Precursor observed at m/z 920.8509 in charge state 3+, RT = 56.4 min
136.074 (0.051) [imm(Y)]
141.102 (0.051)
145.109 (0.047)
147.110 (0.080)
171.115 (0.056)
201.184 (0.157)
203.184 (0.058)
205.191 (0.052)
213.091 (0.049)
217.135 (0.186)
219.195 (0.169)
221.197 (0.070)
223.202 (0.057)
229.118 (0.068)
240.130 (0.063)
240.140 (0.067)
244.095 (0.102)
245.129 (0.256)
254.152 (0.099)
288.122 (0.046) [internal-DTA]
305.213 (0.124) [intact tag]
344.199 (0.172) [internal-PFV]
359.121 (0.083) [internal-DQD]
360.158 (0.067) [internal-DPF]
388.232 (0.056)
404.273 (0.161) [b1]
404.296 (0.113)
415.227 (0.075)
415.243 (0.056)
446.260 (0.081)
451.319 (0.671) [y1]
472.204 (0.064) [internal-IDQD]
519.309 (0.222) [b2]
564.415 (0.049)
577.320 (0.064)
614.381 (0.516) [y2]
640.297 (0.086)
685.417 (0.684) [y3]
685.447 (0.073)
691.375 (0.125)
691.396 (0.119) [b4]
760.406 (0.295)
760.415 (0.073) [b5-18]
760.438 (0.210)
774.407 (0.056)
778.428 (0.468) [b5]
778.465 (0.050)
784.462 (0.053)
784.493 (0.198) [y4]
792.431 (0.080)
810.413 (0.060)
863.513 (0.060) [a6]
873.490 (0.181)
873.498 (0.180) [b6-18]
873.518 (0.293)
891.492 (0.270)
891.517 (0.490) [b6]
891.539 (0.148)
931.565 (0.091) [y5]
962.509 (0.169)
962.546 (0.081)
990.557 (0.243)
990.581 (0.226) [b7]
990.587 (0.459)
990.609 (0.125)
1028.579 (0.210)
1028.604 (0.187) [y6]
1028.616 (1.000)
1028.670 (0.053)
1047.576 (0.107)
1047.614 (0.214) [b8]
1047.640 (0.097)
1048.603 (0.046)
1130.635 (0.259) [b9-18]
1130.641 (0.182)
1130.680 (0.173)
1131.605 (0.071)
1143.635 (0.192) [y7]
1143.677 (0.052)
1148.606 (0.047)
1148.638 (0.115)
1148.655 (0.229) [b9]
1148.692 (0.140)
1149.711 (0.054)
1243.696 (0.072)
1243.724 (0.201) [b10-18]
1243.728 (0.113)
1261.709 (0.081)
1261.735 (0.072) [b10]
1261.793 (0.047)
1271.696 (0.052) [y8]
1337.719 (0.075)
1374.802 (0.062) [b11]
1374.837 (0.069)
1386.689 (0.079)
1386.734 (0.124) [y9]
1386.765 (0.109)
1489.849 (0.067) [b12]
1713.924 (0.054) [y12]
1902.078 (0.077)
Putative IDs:
- (itraq8)-VDTASIVGTLIDQDPFVAYK(itraq8) [very high]
Modified residues: an iTRAQ 8-plex tag on the N-terminus and an iTRAQ 8-plex tag on K20; Molecular formula: C112[13C]14H202N28[15N]2O38; Calculated monoisotopic mass: 2759.5207 Da

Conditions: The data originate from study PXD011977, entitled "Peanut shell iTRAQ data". The sample comes from Arachis hypogaea. Experimental condition: run type: fraction series; material: shell; extract: high-pH reversed-phase peptide fraction; itraq channels: mixed treatment conditions. Enzyme: trypsin. The measurements were made on TripleTOF 5600.